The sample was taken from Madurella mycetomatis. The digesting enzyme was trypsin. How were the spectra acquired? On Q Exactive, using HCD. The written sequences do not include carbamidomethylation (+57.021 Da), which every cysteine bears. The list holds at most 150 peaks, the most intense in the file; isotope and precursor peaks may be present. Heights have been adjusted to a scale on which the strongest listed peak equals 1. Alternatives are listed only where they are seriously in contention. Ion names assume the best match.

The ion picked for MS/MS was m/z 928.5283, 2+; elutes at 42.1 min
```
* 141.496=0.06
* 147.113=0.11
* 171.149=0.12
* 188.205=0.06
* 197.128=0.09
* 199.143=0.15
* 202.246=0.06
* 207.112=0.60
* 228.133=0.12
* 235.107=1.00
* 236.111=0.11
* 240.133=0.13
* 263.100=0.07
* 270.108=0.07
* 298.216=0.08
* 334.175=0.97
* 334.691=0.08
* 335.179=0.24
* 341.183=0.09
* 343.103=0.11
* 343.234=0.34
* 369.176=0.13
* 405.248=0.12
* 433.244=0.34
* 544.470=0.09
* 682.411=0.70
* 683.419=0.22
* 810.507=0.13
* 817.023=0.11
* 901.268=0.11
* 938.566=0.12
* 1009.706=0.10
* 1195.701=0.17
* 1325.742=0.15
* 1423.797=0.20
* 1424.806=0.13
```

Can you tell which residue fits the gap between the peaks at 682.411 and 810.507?
The match is lysine (K): gap 128.096, residue mass 128.095.

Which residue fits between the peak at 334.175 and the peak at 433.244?
The spacing comes out at 99.069. That corresponds to valine (V), residue mass 99.068.

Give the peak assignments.
235.11 is b2; 334.18 is b3; 682.41 is y6; 207.11 is a2; 343.23 is y3; 433.24 is b4; 335.18 is b3 isotope; 683.42 is y6 isotope; 1195.70 is y11; 199.14 is int VV; 810.51 is y7; 405.25 is a4; 938.57 is y8; 228.13 is int VQ; 171.15 is int VV-CO; 236.11 is b2 isotope; 147.11 is y1; 197.13 is int PV

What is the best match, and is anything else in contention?
1. SFVVVEGTVQKPLEPVK (prob. 99%)

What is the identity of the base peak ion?
That's b2 at m/z 235.107, in other words the first 2 residues (SF), charge 1+.

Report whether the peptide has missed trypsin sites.
No site was missed.

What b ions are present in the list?
b2, b3 and b4.